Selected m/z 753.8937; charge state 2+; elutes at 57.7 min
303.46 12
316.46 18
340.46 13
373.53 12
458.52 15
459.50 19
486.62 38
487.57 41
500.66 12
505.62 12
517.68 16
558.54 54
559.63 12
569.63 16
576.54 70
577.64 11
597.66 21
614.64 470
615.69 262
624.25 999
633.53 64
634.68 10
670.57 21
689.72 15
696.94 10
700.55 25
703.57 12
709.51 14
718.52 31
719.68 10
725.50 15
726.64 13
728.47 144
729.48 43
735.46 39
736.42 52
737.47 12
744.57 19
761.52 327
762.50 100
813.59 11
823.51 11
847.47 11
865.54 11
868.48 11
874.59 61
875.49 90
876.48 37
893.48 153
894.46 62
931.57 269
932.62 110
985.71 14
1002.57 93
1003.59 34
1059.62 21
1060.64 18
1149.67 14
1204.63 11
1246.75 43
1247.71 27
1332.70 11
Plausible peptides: {"EMPFAGLFPTLQR": 0.99}
Precursor error: +1.8 ppm; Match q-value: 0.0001; Species: Chlamydomonas reinhardtii; Measured neutral mass: 1505.773 Da
Ions assigned: y5 614.64 | y11^2 624.25 | b6 633.53 | b6 isotope 634.68 | a7 718.52 | b7-H2O 728.47 | b7-H2O isotope 729.48 | y6 761.52 | y6 isotope 762.50 | y7 874.59 | b8-H2O 875.49 | b8 893.48 | b8 isotope 894.46 | y8 931.57 | y8 isotope 932.62 | y9 1002.57 | y9 isotope 1003.59 | y11 1246.75 | y11 isotope 1247.71

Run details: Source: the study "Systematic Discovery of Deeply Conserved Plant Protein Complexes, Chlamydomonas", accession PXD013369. The sample material stems from Chlamydomonas reinhardtii. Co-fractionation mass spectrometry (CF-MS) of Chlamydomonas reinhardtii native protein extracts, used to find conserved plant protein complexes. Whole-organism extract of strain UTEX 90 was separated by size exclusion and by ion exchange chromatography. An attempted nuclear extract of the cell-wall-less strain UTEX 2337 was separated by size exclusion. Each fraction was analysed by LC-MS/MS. Recorded for this sample: run type: fraction series; material: whole cells; fraction: 50. Proteolysis: trypsin. Fragmented using CID. The fragment scans are low resolution (about ±0.5 m/z).